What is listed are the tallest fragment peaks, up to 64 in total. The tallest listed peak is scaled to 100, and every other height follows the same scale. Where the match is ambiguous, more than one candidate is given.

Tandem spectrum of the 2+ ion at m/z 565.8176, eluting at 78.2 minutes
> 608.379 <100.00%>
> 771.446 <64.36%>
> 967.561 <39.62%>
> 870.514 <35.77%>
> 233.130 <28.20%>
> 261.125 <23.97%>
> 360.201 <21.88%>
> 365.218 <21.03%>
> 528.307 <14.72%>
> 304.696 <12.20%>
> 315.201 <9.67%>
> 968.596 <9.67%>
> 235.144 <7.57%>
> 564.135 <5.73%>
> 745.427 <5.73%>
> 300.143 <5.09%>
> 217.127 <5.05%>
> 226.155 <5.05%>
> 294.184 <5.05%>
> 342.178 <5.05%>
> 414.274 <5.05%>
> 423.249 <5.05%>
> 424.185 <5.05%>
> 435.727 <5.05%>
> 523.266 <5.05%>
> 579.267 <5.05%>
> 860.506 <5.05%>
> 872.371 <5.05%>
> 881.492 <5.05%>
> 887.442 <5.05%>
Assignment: YPVYPPVAPK [0.99]
PTMs: none
Precursor mass error: +3.1 ppm
Bond coverage: 6 of 9
Order not fixed by the main ion series: A8-K10
Peak labels: 315.20: y3, 414.27: y4, 608.38: y6, 304.70: y6++, 771.45: y7, 870.51: y8, 967.56: y9, 261.13: b2, 523.27: b4, 226.16: y2-H2O, 342.18: b3-H2O, 233.13: a2, 294.18: int PPV, 365.22: int PPVA

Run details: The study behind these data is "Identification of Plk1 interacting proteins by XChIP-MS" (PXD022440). The sample was obtained from Xenopus laevis. Experimental condition: material: chromatin immunoprecipitate from sperm nuclei replicated in egg extract; extract: formaldehyde cross-linked chromatin immunoprecipitation, in-gel tryptic digest. Digested with trypsin. The instrument used was TripleTOF 4600.